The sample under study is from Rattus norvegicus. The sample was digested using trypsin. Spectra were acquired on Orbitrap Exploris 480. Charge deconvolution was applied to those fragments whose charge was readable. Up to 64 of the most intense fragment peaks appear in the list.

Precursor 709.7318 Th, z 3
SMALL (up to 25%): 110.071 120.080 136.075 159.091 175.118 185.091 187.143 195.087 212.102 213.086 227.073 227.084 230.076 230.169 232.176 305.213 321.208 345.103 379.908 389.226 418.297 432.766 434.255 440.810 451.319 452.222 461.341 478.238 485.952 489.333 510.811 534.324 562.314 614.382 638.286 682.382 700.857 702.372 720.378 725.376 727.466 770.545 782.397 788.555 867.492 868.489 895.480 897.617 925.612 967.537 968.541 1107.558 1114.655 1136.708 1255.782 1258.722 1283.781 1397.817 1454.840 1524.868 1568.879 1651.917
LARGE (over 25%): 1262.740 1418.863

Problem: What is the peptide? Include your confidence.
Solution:
1. [TMTpro]-AADYGLPDVGHLYK[TMTpro]: secure

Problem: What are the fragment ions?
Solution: 451.319 y1; 614.382 y2; 727.466 y3; 432.766 y4++; 510.811 y6++; 562.314 b3; 725.376 b4; 782.397 b5; 895.480 b6; 1107.558 b8; 700.857 b11++; 534.324 a3; 867.492 a6; 110.071 Imm-H; 136.075 Imm-Y; 305.213 intact tag; 868.489 a6 13C

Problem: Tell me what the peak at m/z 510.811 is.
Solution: What appears at m/z 510.811 is y6++, namely the last 6 residues (VGHLYK), charge 2+.

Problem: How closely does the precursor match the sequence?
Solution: Calculated m/z: 709.7292; error: +3.7 ppm.